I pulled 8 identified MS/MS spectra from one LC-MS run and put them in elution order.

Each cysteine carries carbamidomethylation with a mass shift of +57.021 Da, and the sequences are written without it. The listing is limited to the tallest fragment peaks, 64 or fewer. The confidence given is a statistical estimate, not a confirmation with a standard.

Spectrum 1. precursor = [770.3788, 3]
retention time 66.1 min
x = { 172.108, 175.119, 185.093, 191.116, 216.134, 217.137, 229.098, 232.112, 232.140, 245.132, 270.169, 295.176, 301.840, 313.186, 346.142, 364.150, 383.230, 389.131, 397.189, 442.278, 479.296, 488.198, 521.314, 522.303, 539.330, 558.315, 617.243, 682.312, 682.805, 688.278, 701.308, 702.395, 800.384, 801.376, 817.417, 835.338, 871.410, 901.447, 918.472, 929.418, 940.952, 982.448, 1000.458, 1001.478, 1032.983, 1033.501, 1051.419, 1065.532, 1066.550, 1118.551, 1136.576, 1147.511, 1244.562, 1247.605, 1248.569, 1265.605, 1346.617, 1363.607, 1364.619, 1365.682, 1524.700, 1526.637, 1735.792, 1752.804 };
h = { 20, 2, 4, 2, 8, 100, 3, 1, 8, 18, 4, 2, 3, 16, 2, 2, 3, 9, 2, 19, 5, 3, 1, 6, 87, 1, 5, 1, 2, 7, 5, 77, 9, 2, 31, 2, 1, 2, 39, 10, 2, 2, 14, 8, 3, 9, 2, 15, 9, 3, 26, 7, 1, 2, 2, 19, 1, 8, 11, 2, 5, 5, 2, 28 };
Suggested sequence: MIPSKPMCVEAFTDYPPLGR, firm, 99%
From protein: Elongation factor 1-alpha (TEF, Q09069); Organism: Sordaria macrospora
Fragment assignments: 175.119 y1+, 232.140 y2+, 442.278 y4+, 539.330 y5+, 270.169 y5++, 702.395 y6+, 817.417 y7+, 918.472 y8+, 1065.532 y9+, 1136.576 y10+, 1265.605 y11+, 1524.700 y13+, 1752.804 y15+, 940.952 y16++, 1032.983 y18++, 245.132 b2+, 1244.562 b11+, 522.303 y5-NH3+, 800.384 y7-NH3+, 901.447 y8-NH3+, 1118.551 y10-H2O+, 1247.605 y11-H2O+, 1248.569 y11-NH3+, 1735.792 y15-NH3+, 217.137 a2+, 185.093 int. PS, 216.134 int. SK, 229.098 int. PM, 295.176 int. PSK-H2O, 313.186 int. PSK, 364.150 int. FTD, 389.131 int. PMC, 488.198 int. PMCV, 617.243 int. PMCVE, 688.278 int. PMCVEA, 701.308 int. PSKPMC

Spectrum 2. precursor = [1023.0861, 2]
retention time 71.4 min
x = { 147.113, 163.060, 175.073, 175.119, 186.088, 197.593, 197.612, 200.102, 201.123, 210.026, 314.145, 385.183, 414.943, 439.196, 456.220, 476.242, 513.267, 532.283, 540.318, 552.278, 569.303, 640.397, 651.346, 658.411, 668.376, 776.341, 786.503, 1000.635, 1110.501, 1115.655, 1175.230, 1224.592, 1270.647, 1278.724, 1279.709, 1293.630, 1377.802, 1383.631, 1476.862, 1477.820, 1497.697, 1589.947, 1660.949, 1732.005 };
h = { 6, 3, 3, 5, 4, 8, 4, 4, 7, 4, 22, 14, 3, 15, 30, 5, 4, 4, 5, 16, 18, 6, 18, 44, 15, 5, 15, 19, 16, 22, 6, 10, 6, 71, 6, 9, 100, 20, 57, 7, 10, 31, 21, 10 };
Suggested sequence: NAQAALVVYDLTKPTSLIK, firm, 99%
From protein: Vacuolar protein sorting-associated protein 21 (SMACR_02172, A0A8S8ZRD8); Organism: Sordaria macrospora
Fragment assignments: 147.113 y1+, 658.411 y6+, 786.503 y7+, 1000.635 y9+, 1115.655 y10+, 1278.724 y11+, 1377.802 y12+, 1476.862 y13+, 1589.947 y14+, 1732.005 y16+, 186.088 b2+, 314.145 b3+, 385.183 b4+, 456.220 b5+, 569.303 b6+, 668.376 b7+, 640.397 y6-H2O+, 439.196 b5-NH3+, 552.278 b6-NH3+, 651.346 b7-NH3+, 200.102 int. AQ, 201.123 int. SL

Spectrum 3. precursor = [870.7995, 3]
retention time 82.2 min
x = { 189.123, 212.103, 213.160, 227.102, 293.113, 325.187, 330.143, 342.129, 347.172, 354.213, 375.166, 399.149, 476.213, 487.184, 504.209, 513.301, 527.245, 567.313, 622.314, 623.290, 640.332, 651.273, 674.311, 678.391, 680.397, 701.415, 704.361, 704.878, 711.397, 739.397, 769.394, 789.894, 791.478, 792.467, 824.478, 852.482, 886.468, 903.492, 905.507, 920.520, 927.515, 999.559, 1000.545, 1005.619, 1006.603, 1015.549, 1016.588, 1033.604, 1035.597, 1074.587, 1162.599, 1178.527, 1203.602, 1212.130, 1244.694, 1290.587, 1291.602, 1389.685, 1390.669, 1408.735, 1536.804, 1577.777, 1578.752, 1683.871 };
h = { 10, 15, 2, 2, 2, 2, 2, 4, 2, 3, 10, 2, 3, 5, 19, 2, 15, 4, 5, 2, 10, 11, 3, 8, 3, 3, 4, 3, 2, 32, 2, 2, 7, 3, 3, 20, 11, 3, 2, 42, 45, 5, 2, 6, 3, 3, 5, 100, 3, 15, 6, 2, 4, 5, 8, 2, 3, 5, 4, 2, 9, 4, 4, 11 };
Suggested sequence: KGPAPLNLEIPNYEFPEDGKLVIG, good, 90%
From protein: Cytochrome b-c1 complex subunit Rieske, mitochondrial (SMACR_04732, A0A8S8ZFT7); Organism: Sordaria macrospora
Fragment assignments: 189.123 y2+, 701.415 y7+, 927.515 y9+, 1074.587 y10+, 1577.777 y14+, 354.213 b4+, 678.391 b7+, 791.478 b8+, 920.520 b9+, 1033.604 b10+, 1244.694 b12+, 1536.804 b14+, 1683.871 b15+, 903.492 b9-NH3+, 1016.588 b10-NH3+, 212.103 int. PN, 213.160 int. LV, 227.102 int. PE, 293.113 int. YE, 325.187 int. PLN, 342.129 int. PED, 375.166 int. PNY, 399.149 int. PEDG, 504.209 int. PNYE, 527.245 int. PEDGK, 567.313 int. PLNLE, 640.332 int. PEDGKL, 651.273 int. PNYEF, 680.397 int. PLNLEI

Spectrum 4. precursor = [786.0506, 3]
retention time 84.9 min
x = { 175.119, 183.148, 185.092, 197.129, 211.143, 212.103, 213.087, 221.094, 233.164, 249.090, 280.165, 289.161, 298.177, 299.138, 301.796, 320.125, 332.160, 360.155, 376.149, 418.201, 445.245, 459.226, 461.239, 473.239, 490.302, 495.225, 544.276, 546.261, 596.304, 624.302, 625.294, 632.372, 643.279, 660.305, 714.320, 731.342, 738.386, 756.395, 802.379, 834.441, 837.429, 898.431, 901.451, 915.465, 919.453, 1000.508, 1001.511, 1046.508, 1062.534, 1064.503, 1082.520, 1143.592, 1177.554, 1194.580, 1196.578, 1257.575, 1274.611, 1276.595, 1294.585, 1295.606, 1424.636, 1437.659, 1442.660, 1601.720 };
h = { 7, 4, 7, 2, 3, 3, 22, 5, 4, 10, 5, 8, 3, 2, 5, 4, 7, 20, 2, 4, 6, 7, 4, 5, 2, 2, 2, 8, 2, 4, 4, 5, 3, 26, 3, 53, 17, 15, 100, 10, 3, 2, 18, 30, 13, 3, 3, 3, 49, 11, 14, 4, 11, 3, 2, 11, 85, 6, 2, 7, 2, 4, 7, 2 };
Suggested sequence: M[Oxidation]TPLPSIYYPDFIAANQENR, firm, 99%
From protein: inositol-3-phosphate synthase (SMACR_06543, A0A8S8ZXD5); Organism: Sordaria macrospora
Fragment assignments: 175.119 y1+, 289.161 y2+, 418.201 y3+, 546.261 y4+, 660.305 y5+, 731.342 y6+, 802.379 y7+, 915.465 y8+, 1062.534 y9+, 1177.554 y10+, 1274.611 y11+, 249.090 b2+, 459.226 b4+, 756.395 b7+, 919.453 b8+, 1082.520 b9+, 643.279 y5-NH3+, 714.320 y6-NH3+, 898.431 y8-NH3+, 1257.575 y11-NH3+, 185.092 b2-CH4SO+, 625.294 b6-H2O+, 738.386 b7-H2O+, 901.451 b8-H2O+, 1064.503 b9-H2O+, 1276.595 b11-H2O+, 221.094 a2+, 183.148 int. PL-CO, 211.143 int. PL, 213.087 int. PD, 280.165 int. LPS-H2O, 298.177 int. LPS, 360.155 int. PDF, 376.149 int. YPD, 461.239 int. PSIY, 473.239 int. PDFI, 544.276 int. PDFIA, 624.302 int. PSIYY

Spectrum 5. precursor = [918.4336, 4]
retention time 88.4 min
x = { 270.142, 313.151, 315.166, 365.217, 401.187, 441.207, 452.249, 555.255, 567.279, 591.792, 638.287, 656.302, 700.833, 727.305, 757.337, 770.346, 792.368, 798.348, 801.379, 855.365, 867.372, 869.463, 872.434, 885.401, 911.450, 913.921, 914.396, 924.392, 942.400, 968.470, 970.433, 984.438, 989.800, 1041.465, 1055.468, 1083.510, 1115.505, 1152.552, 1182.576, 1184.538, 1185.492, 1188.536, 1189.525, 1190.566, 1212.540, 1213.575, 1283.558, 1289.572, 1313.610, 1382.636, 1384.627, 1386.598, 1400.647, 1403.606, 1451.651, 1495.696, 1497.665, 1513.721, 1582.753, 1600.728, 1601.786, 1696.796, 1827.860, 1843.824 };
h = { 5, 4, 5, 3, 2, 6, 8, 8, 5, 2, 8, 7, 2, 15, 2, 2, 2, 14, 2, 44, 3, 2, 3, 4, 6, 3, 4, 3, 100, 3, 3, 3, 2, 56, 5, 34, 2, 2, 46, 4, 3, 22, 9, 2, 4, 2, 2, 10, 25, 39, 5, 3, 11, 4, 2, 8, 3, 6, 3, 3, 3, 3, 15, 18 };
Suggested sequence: VVEFADHLGDVMSISLNPTNQNTFVSGACDSFAK, firm, 99%
Fragment assignments: 365.217 y3+, 452.249 y4+, 567.279 y5+, 727.305 y6+, 798.348 y7+, 855.365 y8+, 942.400 y9+, 1041.465 y10+, 1188.536 y11+, 1289.572 y12+, 1403.606 y13+, 1843.824 y17+, 911.450 b8+, 968.470 b9+, 1083.510 b10+, 1182.576 b11+, 591.792 b11++, 1313.610 b12+, 1400.647 b13+, 700.833 b13++, 1513.721 b14+, 1827.860 b17+, 924.392 y9-H2O+, 1386.598 y13-NH3+, 757.337 y14-H2O++, 970.433 y18-H2O++, 1382.636 b13-H2O+, 1495.696 b14-H2O+, 1582.753 b15-H2O+, 913.921 precursor-H2O++++, 313.151 int. NPT, 315.166 int. SLN, 441.207 int. PTNQ, 656.302 int. PTNQNT

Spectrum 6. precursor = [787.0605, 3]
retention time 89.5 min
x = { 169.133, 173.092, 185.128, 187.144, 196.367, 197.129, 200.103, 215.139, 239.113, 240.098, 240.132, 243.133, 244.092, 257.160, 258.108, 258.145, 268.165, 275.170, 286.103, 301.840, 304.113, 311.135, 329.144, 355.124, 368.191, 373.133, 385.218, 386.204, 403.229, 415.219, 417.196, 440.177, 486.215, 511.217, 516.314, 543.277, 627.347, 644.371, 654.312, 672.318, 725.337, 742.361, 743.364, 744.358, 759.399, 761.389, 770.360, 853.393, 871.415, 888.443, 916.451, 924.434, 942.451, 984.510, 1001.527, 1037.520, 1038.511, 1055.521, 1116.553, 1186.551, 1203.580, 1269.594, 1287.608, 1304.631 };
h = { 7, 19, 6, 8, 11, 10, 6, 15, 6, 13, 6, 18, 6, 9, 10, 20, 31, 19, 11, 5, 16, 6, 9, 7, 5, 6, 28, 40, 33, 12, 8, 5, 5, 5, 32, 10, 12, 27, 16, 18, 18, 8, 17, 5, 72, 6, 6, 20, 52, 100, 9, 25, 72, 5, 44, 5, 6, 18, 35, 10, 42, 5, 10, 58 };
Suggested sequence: ATLEQEAQALTSDLEDQIQQK, firm, 99%
From protein: E3 ubiquitin protein ligase (SMACR_02011, A0A8S8ZZE2); Organism: Sordaria macrospora
Fragment assignments: 275.170 y2+, 403.229 y3+, 516.314 y4+, 644.371 y5+, 759.399 y6+, 888.443 y7+, 1001.527 y8+, 1116.553 y9+, 1203.580 y10+, 1304.631 y11+, 173.092 b2+, 415.219 b4+, 543.277 b5+, 672.318 b6+, 743.364 b7+, 871.415 b8+, 942.451 b9+, 257.160 y2-H2O+, 258.145 y2-NH3+, 385.218 y3-H2O+, 386.204 y3-NH3+, 627.347 y5-NH3+, 1186.551 y10-NH3+, 1287.608 y11-NH3+, 268.165 b3-H2O+, 654.312 b6-H2O+, 924.434 b9-H2O+, 1038.511 b10-NH3+, 185.128 int. AL, 187.144 int. TL-CO, 197.129 int. TL-H2O, 200.103 int. AQ, 215.139 int. TL, 240.098 int. EQ-H2O, 243.133 int. LE, 244.092 int. DQ, 258.108 int. EQ, 286.103 int. TSD-H2O, 304.113 int. TSD, 311.135 int. QEA-H2O, 329.144 int. QEA, 355.124 int. EDQ-H2O, 373.133 int. EDQ, 417.196 int. LTSD

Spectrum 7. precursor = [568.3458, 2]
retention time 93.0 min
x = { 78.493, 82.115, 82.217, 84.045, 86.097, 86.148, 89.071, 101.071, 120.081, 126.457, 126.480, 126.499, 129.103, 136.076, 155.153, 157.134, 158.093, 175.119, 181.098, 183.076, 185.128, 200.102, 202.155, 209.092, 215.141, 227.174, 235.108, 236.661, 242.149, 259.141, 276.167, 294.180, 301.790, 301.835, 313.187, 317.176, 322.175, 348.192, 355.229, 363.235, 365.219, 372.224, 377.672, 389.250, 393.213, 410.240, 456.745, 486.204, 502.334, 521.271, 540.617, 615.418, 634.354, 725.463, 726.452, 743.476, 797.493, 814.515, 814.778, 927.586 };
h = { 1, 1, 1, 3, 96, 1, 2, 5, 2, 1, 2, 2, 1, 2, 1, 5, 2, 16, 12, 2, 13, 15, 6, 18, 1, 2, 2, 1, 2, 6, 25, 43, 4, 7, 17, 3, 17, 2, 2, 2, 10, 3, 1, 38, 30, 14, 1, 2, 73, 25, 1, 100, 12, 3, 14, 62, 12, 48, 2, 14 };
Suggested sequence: [Gln->pyro-Glu]-QPIAQILLTR, firm, 99%
From protein: PUA domain-containing protein (SMACR_08095, A0A8S8ZPH1); Organism: Sordaria macrospora
Fragment assignments: 175.119 y1+, 276.167 y2+, 389.250 y3+, 502.334 y4+, 615.418 y5+, 743.476 y6+, 814.515 y7+, 209.092 b2+, 322.175 b3+, 393.213 b4+, 521.271 b5+, 634.354 b6+, 158.093 y1-NH3+, 259.141 y2-NH3+, 372.224 y3-NH3+, 725.463 y6-H2O+, 726.452 y6-NH3+, 363.235 y6-H2O++, 797.493 y7-NH3+, 84.045 a1+, 181.098 a2+, 294.180 a3+, 365.219 a4+, 157.134 int. IA-CO, 185.128 int. IA, 200.102 int. AQ, 215.141 int. LT, 227.174 int. IL, 242.149 int. QI, 313.187 int. IAQ, 410.240 int. PIAQ, 86.097 imm. L/I, 101.071 imm. Q

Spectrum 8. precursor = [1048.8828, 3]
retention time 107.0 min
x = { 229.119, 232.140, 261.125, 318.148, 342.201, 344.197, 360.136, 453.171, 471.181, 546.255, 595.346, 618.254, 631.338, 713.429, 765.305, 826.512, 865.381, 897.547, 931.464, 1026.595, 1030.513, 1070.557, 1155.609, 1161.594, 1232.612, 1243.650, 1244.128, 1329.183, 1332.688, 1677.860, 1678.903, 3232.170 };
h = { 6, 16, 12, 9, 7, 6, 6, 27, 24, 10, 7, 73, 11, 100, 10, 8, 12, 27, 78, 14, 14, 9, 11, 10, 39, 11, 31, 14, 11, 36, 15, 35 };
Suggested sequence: DLLM[Oxidation]GIFEAGFEKPSPIQEEAIPVALTGR, good, 90%
From protein: ATP-dependent RNA helicase DHH1 (SMACR_06365, A0A8S8ZH69); Organism: Sordaria macrospora
Fragment assignments: 232.140 y2+, 713.429 y7+, 826.512 y8+, 897.547 y9+, 1026.595 y10+, 1243.650 y23++, 229.119 b2+, 342.201 b3+, 546.255 b5+, 931.464 b17++, 1161.594 y22-NH3++, 595.346 b6-CH4SO+, 261.125 int. LM[Oxidation], 318.148 int. LM[Oxidation]G

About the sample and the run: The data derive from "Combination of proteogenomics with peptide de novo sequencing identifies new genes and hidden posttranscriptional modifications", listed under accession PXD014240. Species: Sordaria macrospora. Conditions of this sample: strain: R19027 (wild type); genotype: wild type; genome: PRJNA391581; material: mycelium; time: 7 days; medium: BMM liquid medium; method: trypsin digestion, pH 8. Proteolysis was carried out with trypsin.